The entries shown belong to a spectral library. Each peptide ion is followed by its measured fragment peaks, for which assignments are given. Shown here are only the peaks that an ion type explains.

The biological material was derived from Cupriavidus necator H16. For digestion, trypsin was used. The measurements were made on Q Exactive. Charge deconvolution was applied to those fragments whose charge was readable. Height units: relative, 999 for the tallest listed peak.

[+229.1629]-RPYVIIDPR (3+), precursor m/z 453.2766
<112.088, 72> [immonium R-NH3], <136.077, 69> [immonium Y],
<157.110, 24> [y1-H2O+], <158.093, 92> [y1-NH3+],
<175.120, 541> [y1+], <230.172, 298> [whole tag],
<254.163, 40> [y2-H2O+], <255.147, 103> [y2-NH3+],
<272.173, 999> [y2+], <618.396, 65> [a3+],
<629.364, 83> [b3-NH3+], <646.390, 69> [b3+],
<717.464, 320> [a4+], <728.432, 84> [b4-NH3+],
<745.459, 170> [b4+], <830.548, 253> [a5+],
<841.516, 28> [b5-NH3+], <858.544, 261> [b5+],
<943.633, 42> [a6+], <971.629, 63> [b6+],
<1086.656, 520> [b7+]
Reliability: 99%

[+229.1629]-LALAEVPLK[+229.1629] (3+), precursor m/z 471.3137
<102.056, 269> [immonium E], <183.150, 205> [int. PL-CO],
<197.130, 20> [int. VP], <201.088, 43> [int. AE],
<211.145, 53> [int. PL], <230.172, 476> [whole tag],
<315.261, 64> [a1+], <343.256, 192> [b1+],
<376.278, 832> [y1+], <386.298, 26> [a2+],
<414.294, 318> [b2+], <489.362, 523> [y2+],
<499.383, 37> [a3+], <527.378, 496> [b3+],
<570.420, 28> [a4+], <586.415, 999> [y3+],
<598.415, 541> [b4+], <699.463, 162> [a5+],
<727.458, 803> [b5+], <826.526, 34> [b6+]
Reliability: 99%

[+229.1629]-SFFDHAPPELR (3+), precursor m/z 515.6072
<102.056, 59> [immonium E], <110.072, 999> [immonium H],
<112.088, 43> [immonium R-NH3], <120.082, 214> [immonium F],
<158.093, 102> [y1-NH3+], <175.120, 244> [y1+],
<227.104, 54> [int. PE], <230.172, 375> [whole tag],
<288.205, 234> [y2+], <317.204, 58> [b1+],
<324.155, 60> [int. PPE], <340.191, 30> [int. PEL],
<436.280, 31> [a2+], <464.273, 98> [b2+],
<497.274, 35> [y4-NH3+], <583.346, 32> [a3+],
<611.352, 523> [y5+], <682.390, 87> [y6+],
<726.368, 707> [b4+], <835.435, 95> [a5+],
<845.419, 40> [b5-H2O+], <863.429, 215> [b5+],
<934.464, 35> [b6+]
Reliability: 99%

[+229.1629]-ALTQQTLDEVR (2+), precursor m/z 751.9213
<101.072, 120> [immonium Q], <158.093, 105> [y1-NH3+],
<175.120, 369> [y1+], <230.171, 999> [whole tag],
<273.214, 139> [a1+], <274.189, 412> [y2+],
<301.209, 317> [b1+], <386.298, 59> [a2+],
<403.232, 323> [y3+], <414.293, 193> [b2+],
<515.341, 110> [b3+], <593.315, 122> [y10-NH3++],
<643.400, 112> [b4+], <771.458, 118> [b5+],
<854.497, 64> [b6-H2O+], <872.509, 132> [b6+],
<1089.555, 116> [y9+], <1100.617, 162> [b8+],
<1202.640, 116> [y10+], <1229.658, 105> [b9+]
Reliability: 99%

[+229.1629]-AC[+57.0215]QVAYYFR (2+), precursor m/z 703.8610
<112.088, 80> [immonium R-NH3], <120.082, 218> [immonium F],
<133.044, 46> [immonium C(cam)], <136.077, 661> [immonium Y],
<158.093, 115> [y1-NH3+], <175.120, 471> [y1+],
<230.171, 760> [whole tag], <273.214, 126> [a1+],
<301.209, 142> [b1+], <305.162, 126> [y2-NH3+],
<322.191, 41> [y2+], <388.167, 42> [int. C[+57.0215]QV],
<433.245, 41> [a2+], <459.203, 42> [int. C[+57.0215]QVA],
<461.239, 96> [b2+], <468.226, 53> [y3-NH3+],
<485.252, 36> [y3+], <561.303, 59> [a3+],
<589.299, 270> [b3+], <648.317, 42> [y4+],
<660.372, 109> [a4+], <688.367, 290> [b4+],
<719.354, 76> [y5+], <759.404, 450> [b5+],
<818.420, 54> [y6+], <894.473, 54> [a6+],
<922.466, 217> [b6+], <946.478, 49> [y7+],
<1085.530, 67> [b7+], <1106.511, 122> [y8+],
<1406.711, 999> [precursor+]
Reliability: 99%

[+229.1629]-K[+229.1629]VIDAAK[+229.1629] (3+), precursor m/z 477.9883
<230.172, 999> [whole tag], <376.278, 432> [y1+],
<447.315, 143> [y2+], <518.352, 458> [y3+],
<528.847, 57> [b6++], <559.436, 318> [a1+],
<587.431, 370> [b1+], <633.380, 263> [y4+],
<686.500, 394> [b2+], <746.463, 143> [y5+],
<771.589, 155> [a3+], <799.586, 161> [b3+],
<845.531, 110> [y6+], <914.612, 959> [b4+],
<985.648, 148> [b5+]
Reliability: 99%